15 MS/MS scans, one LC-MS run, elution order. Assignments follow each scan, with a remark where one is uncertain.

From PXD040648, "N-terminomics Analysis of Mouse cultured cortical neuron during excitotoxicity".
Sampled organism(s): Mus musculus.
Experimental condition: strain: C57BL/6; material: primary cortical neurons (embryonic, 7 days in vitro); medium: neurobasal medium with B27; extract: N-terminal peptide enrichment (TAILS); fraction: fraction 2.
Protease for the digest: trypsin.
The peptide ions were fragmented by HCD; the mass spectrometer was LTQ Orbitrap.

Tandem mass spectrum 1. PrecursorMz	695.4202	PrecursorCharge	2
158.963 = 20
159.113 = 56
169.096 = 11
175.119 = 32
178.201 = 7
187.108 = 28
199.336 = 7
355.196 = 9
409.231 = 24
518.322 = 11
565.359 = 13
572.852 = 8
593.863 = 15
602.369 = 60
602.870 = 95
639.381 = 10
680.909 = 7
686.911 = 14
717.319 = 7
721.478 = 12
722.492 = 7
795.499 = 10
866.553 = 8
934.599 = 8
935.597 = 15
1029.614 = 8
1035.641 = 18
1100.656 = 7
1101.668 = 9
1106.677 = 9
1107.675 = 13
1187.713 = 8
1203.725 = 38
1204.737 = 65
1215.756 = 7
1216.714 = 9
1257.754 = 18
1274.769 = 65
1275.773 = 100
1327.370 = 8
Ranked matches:
* [Dimethyl]-SAPATGGVK[Dimethyl]K[Dimethyl]PHR (good)
Marked peaks:
159.113: a2
169.096: b2-H2O
175.119: y1
187.108: b2
355.196: b4
409.231: y3
518.322: y9²⁺
565.359: y4
593.863: y11-NH3²⁺
602.369: y11²⁺
686.911: parent-NH3²⁺
721.478: y5
934.599: y8
1035.641: y9
1106.677: y10
1203.725: y11
1257.754: y12-NH3
1274.769: y12
1275.773: y12 iso1

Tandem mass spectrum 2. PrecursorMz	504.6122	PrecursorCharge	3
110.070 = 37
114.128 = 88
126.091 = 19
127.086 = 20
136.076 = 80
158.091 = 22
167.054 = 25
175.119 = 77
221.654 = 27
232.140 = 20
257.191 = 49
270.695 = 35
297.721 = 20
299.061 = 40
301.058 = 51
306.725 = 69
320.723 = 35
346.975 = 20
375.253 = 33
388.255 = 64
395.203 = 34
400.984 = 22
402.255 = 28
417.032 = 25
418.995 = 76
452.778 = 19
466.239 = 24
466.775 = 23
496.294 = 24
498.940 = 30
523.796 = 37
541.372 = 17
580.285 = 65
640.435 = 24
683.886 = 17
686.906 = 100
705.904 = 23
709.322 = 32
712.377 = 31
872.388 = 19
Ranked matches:
* EK[Dimethyl]K[Dimethyl]VVYENAYGR (good)
Marked peaks:
136.076: imm Y
158.091: y1-NH3
175.119: y1
221.654: b3²⁺
232.140: y2
320.723: b5²⁺
395.203: y3
402.255: b6²⁺
466.239: y4
466.775: b7²⁺
498.940: parent-NH3³⁺
523.796: b8²⁺
541.372: b4
580.285: y5
640.435: b5
709.322: y6
872.388: y7

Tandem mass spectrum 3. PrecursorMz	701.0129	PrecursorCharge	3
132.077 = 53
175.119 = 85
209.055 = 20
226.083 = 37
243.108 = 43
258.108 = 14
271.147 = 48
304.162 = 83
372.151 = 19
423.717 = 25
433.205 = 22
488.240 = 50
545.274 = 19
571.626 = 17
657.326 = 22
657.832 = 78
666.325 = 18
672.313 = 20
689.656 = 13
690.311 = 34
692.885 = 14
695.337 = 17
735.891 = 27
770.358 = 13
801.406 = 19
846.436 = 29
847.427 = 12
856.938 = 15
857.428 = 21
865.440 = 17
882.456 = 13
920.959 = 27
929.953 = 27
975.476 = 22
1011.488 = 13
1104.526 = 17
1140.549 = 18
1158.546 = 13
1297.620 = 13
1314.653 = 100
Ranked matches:
* NQEQMK[Dimethyl]PLEEK[Dimethyl]QEEER (good)
Marked peaks:
175.119: y1
226.083: b2-NH3
243.108: b2
258.108: int. QE
304.162: y2
372.151: b3
423.717: y6²⁺
433.205: y3
488.240: y7²⁺
545.274: int. EQMK[Dimethyl]
657.832: y10²⁺
690.311: y5
695.337: parent-NH3³⁺
735.891: y11²⁺
770.358: b6-NH3
801.406: y12²⁺
846.436: y6
856.938: y13-NH3²⁺
865.440: y13²⁺
920.959: y14-H2O²⁺
929.953: y14²⁺
975.476: y7
1104.526: y8
1297.620: y10-NH3
1314.653: y10

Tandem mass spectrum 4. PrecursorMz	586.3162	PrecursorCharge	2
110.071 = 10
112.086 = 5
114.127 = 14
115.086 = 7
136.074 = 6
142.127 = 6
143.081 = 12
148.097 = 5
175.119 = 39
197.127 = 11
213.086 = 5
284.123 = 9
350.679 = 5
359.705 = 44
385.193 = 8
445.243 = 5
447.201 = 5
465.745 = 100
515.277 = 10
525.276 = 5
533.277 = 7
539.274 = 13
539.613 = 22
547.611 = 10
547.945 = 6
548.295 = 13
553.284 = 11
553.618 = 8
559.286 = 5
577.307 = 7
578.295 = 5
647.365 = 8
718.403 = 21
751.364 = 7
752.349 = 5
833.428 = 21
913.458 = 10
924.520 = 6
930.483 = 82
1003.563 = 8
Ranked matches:
* AAVPDAVGK[Dimethyl]C[Carbamidomethyl]R (good)
Marked peaks:
112.086: imm R-NH3
115.086: a2
143.081: b2
175.119: y1
197.127: int. VP
213.086: int. PD
284.123: int. PDA
359.705: y6²⁺
465.745: y8²⁺
515.277: y9²⁺
548.295: y4
577.307: parent-H2O²⁺
647.365: y5
718.403: y6
833.428: y7
913.458: y8-NH3
930.483: y8

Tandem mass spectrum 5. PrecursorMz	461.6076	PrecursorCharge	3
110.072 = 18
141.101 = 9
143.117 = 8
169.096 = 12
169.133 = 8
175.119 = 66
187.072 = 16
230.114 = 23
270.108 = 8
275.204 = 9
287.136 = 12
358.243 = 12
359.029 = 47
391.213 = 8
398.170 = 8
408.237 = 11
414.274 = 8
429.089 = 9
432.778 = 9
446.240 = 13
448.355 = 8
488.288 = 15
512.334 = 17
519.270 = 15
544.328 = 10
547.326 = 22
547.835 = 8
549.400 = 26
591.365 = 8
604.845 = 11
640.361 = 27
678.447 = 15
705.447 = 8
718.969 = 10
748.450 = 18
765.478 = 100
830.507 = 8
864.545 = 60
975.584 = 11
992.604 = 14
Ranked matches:
* [Dimethyl:2H(4)]-AADTQVSETLK[Dimethyl:2H(4)]R (good)
Marked peaks:
175.119: y1
187.072: int. AD
230.114: int. TQ
275.204: y4²⁺
391.213: b4
432.778: y7²⁺
448.355: y3
488.288: y8-NH3²⁺
519.270: b5
547.326: y9²⁺
549.400: y4
604.845: b11²⁺
640.361: y11²⁺
678.447: y5
748.450: y6-NH3
765.478: y6
864.545: y7
975.584: y8-NH3
992.604: y8

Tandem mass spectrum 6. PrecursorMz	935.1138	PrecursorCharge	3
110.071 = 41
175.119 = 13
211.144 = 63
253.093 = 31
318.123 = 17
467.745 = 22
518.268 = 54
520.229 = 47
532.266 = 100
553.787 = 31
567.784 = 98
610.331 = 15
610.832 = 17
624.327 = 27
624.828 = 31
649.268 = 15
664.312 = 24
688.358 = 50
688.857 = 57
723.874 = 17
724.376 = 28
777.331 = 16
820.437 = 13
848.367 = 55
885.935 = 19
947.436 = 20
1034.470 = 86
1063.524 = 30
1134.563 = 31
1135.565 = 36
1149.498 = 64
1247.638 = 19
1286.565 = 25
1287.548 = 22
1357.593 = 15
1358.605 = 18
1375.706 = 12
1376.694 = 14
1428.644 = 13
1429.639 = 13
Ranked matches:
* AK[Dimethyl]C[Carbamidomethyl]FEK[Dimethyl]NEAIQAAHDSVAQEGQC[Carbamidomethyl]R (good)
Marked peaks:
110.071: imm H
175.119: y1
211.144: b2-NH3
253.093: int. HD
318.123: y2-NH3
467.745: b7²⁺
520.229: y4
532.266: b8²⁺
567.784: b9²⁺
624.327: b10²⁺
624.828: b10²⁺ iso1
649.268: y5
664.312: b5
688.358: b11²⁺
688.857: b11²⁺ iso1
723.874: b12²⁺
724.376: b12²⁺ iso1
777.331: y6
820.437: b6
848.367: y7
947.436: y8
1034.470: y9
1063.524: b8
1134.563: b9
1135.565: b9 iso1
1149.498: y10
1247.638: b10
1286.565: y11
1357.593: y12
1358.605: y12 iso1
1375.706: b11

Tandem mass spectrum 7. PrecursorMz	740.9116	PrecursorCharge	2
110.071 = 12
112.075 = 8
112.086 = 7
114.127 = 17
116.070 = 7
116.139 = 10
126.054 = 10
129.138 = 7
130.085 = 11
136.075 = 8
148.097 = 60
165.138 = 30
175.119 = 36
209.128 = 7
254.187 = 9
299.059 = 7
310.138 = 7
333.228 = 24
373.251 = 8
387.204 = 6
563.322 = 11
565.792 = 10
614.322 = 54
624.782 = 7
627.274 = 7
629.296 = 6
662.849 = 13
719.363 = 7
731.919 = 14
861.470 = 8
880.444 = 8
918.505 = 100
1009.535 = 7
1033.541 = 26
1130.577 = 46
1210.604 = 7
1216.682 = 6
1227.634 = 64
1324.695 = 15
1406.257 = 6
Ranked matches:
* K[Dimethyl]PPPDGPYVEVVR (good)
Marked peaks:
112.086: imm R-NH3
129.138: a1
136.075: imm Y
175.119: y1
254.187: b2
310.138: int. PPD
333.228: b3-H2O
373.251: y3
563.322: b5
565.792: y10²⁺
614.322: y11²⁺
627.274: int. PPDGPY
629.296: int. PDGPYV
662.849: y12²⁺
731.919: parent-H2O²⁺
861.470: y7
880.444: b8
918.505: y8
1033.541: y9
1130.577: y10
1210.604: y11-NH3
1227.634: y11
1324.695: y12

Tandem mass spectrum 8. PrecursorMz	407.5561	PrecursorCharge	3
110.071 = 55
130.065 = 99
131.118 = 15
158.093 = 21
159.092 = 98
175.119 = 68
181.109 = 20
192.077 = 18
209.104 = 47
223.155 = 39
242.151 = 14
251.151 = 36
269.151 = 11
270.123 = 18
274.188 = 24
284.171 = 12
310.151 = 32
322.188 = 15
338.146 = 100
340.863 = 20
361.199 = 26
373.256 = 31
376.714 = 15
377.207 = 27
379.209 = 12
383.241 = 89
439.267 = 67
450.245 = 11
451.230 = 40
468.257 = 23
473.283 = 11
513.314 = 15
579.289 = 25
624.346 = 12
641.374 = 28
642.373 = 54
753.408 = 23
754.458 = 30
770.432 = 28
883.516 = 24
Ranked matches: unidentified

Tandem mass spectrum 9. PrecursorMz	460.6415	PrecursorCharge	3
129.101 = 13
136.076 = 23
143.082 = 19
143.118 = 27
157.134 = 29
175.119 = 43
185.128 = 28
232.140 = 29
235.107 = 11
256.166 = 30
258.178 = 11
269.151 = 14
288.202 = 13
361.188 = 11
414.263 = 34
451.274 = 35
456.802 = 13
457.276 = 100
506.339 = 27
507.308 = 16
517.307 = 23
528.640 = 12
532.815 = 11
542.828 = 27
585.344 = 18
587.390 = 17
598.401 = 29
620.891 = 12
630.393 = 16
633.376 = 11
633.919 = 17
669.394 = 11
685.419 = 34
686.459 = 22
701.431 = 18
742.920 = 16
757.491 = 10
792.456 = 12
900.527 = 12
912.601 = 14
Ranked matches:
* LAAIVAK[Dimethyl]QVLLGR (fair)
Marked peaks:
157.134: a2
175.119: y1
185.128: b2
232.140: y2
256.166: b3
456.802: y8²⁺
506.339: y9²⁺
598.401: y11²⁺
633.919: y12²⁺
912.601: y8

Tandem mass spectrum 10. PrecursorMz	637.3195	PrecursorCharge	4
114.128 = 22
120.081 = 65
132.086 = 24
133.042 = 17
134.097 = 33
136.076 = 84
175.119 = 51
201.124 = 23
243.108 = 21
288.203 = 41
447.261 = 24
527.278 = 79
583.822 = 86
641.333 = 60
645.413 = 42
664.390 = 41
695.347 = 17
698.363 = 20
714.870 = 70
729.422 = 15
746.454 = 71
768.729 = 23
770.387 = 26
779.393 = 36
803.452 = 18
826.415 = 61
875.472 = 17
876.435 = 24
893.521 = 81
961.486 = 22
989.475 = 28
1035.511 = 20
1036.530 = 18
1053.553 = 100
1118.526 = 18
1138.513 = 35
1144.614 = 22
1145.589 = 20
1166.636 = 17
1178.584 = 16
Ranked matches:
* GGQALRDAGYEFDIC[Carbamidomethyl]FTSVQK[Dimethyl]R (good)
Marked peaks:
120.081: imm F
133.042: imm C(cam)
136.076: imm Y
175.119: y1
243.108: b3
447.261: y7²⁺
527.278: y8²⁺
583.822: y9²⁺
641.333: y10²⁺
645.413: y5
698.363: b7
714.870: y11²⁺
729.422: y6-NH3
746.454: y6
768.729: y19³⁺
770.387: y12-H2O²⁺
779.393: y12²⁺
826.415: b9
893.521: y7
961.486: a10
989.475: b10
1036.530: y8-NH3
1053.553: y8
1118.526: b11
1166.636: y9

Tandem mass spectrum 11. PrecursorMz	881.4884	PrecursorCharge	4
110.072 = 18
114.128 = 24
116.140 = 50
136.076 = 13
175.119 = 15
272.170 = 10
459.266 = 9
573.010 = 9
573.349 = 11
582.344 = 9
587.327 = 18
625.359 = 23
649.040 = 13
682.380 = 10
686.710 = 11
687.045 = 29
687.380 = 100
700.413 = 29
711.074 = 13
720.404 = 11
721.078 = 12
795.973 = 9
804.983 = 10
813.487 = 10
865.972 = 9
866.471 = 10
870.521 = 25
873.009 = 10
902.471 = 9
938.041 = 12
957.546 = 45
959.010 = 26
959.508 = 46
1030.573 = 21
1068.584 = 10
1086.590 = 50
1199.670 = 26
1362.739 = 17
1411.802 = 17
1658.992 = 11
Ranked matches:
* [Dimethyl:2H(4)]-ILIK[Dimethyl:2H(4)]GGK[Dimethyl:2H(4)]VVNDDC[Carbamidomethyl]THEADVYIESGIIQQVGR (tentative)
Marked peaks:
110.072: imm H
136.076: imm Y
175.119: y1
459.266: y4
587.327: y5
700.413: y6
721.078: b19³⁺
813.487: y7
870.521: y8
957.546: y9
1068.584: y10-H2O
1086.590: y10
1199.670: y11
1362.739: y12

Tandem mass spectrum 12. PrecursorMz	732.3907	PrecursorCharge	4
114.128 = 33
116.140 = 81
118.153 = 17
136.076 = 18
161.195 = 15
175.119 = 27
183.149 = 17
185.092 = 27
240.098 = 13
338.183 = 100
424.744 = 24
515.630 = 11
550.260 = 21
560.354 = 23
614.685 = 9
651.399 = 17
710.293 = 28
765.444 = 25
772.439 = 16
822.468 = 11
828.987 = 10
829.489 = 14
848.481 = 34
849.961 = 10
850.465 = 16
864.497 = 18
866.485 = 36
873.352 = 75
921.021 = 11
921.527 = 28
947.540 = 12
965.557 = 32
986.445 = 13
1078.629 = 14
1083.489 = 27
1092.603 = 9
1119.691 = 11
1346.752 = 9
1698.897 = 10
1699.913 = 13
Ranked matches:
* [Dimethyl:2H(4)]-IIENLHDVAYK[Dimethyl:2H(4)]NALANPLYC[Carbamidomethyl]PDYR (tentative)
Marked peaks:
118.153: a1
136.076: imm Y
175.119: y1
338.183: y2
550.260: y4
710.293: y5
850.465: b7-NH3
873.352: y6
986.445: y7
1083.489: y8

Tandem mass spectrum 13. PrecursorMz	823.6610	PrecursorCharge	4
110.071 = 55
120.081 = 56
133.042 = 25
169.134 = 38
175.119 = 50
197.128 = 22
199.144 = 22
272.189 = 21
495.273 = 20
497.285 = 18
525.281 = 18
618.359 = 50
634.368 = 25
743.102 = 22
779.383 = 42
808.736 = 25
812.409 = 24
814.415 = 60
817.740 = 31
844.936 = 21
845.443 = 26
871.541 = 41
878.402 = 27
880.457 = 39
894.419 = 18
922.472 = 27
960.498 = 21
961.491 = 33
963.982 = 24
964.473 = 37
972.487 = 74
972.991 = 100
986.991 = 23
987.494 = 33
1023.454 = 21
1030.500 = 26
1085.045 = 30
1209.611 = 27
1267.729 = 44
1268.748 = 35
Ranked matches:
* [Dimethyl:2H(4)]-QK[Dimethyl:2H(4)]FC[Carbamidomethyl]GMFC[Carbamidomethyl]PVEGSSENK[Dimethyl:2H(4)]TIDFDSLSVGR (tentative)
Marked peaks:
120.081: imm F
133.042: imm C(cam)
175.119: y1
495.273: y13³⁺
525.281: int. K[Dimethyl:2H(4)]FC[Carbamidomethyl]G
618.359: y6
880.457: y8
922.472: y17²⁺
986.991: y18²⁺
987.494: y18²⁺ iso1
1085.045: y20²⁺
1209.611: y11

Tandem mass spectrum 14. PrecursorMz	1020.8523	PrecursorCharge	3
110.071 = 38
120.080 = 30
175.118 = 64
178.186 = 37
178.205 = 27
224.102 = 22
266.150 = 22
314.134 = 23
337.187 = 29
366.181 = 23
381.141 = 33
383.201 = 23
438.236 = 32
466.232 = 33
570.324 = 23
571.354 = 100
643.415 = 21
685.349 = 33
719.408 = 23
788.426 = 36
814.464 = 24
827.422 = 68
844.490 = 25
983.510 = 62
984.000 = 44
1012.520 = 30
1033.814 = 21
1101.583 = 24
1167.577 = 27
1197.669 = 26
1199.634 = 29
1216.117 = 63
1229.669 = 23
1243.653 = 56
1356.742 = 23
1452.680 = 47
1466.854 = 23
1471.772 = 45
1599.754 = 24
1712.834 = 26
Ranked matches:
* GPSAAFVPPAAEPK[Dimethyl]LFGGFNSSDTVTSPQR (tentative)
Marked peaks:
120.080: imm F
175.118: y1
224.102: b3-H2O
266.150: int. PPA
337.187: int. PPAA
366.181: b5-H2O
383.201: y3-NH3
466.232: int. PPAAE
788.426: y7
983.510: y18²⁺
984.000: b20-NH3²⁺
1167.577: y22²⁺
1216.117: y23²⁺
1452.680: y14
1599.754: y15
1712.834: y16

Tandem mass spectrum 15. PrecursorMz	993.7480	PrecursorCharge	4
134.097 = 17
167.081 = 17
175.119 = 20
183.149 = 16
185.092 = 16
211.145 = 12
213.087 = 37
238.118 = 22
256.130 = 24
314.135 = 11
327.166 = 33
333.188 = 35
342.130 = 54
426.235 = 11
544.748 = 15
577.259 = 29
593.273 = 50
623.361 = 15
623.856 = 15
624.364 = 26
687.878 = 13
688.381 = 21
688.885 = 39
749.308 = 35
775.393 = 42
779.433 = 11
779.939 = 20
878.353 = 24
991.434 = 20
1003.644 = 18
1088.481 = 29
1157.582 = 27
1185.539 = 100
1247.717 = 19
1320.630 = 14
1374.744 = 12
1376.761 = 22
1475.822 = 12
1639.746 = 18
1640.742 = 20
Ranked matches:
* [Dimethyl:2H(4)]-MIK[Dimethyl:2H(4)]LGLGIDEDEVTAEEPSAAVPDEIPPLEGDEDASR (tentative)
Marked peaks:
175.119: y1
238.118: int. PSA-H2O
256.130: int. PSA
314.135: int. EPS
327.166: int. PSAA
333.188: y3
342.130: int. PDE
426.235: int. PSAAV
544.748: y10²⁺
577.259: y5
593.273: y11²⁺
749.308: y7
878.353: y8
991.434: y9
1088.481: y10
1185.539: y11
1639.746: y15
1640.742: y15 iso1